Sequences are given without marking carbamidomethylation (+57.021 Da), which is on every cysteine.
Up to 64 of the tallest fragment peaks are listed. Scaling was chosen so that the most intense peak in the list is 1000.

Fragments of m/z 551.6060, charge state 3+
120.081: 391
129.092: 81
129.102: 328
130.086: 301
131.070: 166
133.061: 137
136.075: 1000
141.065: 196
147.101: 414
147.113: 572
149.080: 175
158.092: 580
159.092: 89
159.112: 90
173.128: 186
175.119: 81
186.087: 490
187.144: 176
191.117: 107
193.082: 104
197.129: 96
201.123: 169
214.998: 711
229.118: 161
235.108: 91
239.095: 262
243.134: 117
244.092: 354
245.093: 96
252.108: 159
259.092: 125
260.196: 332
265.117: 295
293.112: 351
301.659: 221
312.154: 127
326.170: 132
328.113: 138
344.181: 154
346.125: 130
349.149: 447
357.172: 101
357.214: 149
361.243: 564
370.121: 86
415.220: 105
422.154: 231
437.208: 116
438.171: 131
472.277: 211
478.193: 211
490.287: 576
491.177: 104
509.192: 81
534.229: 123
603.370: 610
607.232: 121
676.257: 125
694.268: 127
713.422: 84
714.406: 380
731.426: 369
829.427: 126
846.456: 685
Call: NAYEESLDQLETLK
Probability: 99%
Modifications: none
Theoretical neutral mass: 1651.7941 Da
Bonds covered: 12 of 13
Order taken from the database: N1-A2
What each peak is:
120.081: 391 [?]
129.092: 81 [?]
129.102: 328 [y1-H2O]
130.086: 301 [y1-NH3]
131.070: 166 [?]
133.061: 137 [?]
136.075: 1000 [Y immonium]
141.065: 196 [?]
147.101: 414 [?]
147.113: 572 [y1]
149.080: 175 [?]
158.092: 580 [a2]
159.092: 89 [?]
159.112: 90 [?]
173.128: 186 [internal SL-CO]
175.119: 81 [?]
186.087: 490 [b2]
187.144: 176 [?]
191.117: 107 [?]
193.082: 104 [?]
197.129: 96 [?]
201.123: 169 [internal SL]
214.998: 711 [?]
229.118: 161 [internal LD]
235.108: 91 [internal AY]
239.095: 262 [?]
243.134: 117 [internal LE]
244.092: 354 [internal DQ]
245.093: 96 [internal DQ isotope]
252.108: 159 [?]
259.092: 125 [internal EE]
260.196: 332 [y2]
265.117: 295 [internal YE-CO]
293.112: 351 [internal YE]
301.659: 221 [?]
312.154: 127 [?]
326.170: 132 [internal LET-H2O]
328.113: 138 [internal EES-H2O]
344.181: 154 [internal LET]
346.125: 130 [internal EES]
349.149: 447 [b3]
357.172: 101 [?]
357.214: 149 [y6-H2O++]
361.243: 564 [y3]
370.121: 86 [?]
415.220: 105 [y7-NH3++]
422.154: 231 [internal YEE]
437.208: 116 [?]
438.171: 131 [?]
472.277: 211 [y4-H2O]
478.193: 211 [b4]
490.287: 576 [y4]
491.177: 104 [?]
509.192: 81 [?]
534.229: 123 [?]
603.370: 610 [y5]
607.232: 121 [b5]
676.257: 125 [b6-H2O]
694.268: 127 [b6]
713.422: 84 [y6-H2O]
714.406: 380 [y6-NH3]
731.426: 369 [y6]
829.427: 126 [y7-NH3]
846.456: 685 [y7]

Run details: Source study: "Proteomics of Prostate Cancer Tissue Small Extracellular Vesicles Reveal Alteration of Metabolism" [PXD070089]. The sample material stems from Mus musculus. Sample conditions: material: prostate tissue small extracellular vesicles; extract: ultracentrifugation with iodixanol density cushion. The digestion used trypsin. MS/MS on Q Exactive HF, fragmentation by HCD.